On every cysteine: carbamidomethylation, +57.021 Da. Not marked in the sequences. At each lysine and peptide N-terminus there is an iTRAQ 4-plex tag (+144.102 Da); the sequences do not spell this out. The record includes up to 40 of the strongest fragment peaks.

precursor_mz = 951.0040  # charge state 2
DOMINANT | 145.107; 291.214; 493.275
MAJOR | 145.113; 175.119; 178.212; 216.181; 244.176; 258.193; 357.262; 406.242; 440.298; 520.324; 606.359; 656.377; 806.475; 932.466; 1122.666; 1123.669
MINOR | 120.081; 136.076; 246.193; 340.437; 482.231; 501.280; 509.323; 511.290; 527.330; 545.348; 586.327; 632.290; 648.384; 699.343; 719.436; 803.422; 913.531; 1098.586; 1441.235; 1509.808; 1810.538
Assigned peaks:
y1 +K 291.214
y2 +D 406.242
y3 +S 493.275
y4 +L 606.359
y5 +L 719.436
y6 +S 806.475
y8 +EY 1098.586
b1 +V 244.176
b2 +L 357.262
b4 +TS 545.348
b6 +EE 803.422
b7 +E 932.466
b3-18 440.298
b4-18 527.330
b5-18 656.377
a1 216.181
Imm-Y 136.076
Rank 1: VLTSEEEYSLLSDK 99%
Modifications: only the fixed ones
Intensity explained: 52%
Bond coverage: 11 of 13
Organism: Mus musculus
Observed mass: 1899.993 Da
Residues whose order the peaks leave open: T3-S4

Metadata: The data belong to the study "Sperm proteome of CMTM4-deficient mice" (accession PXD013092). Organism: Mus musculus. Conditions of this sample: material: sperm; itraq mix: Cmtm4 knockout and wild type. Protease used: trypsin. Note that the instrument was Q Exactive.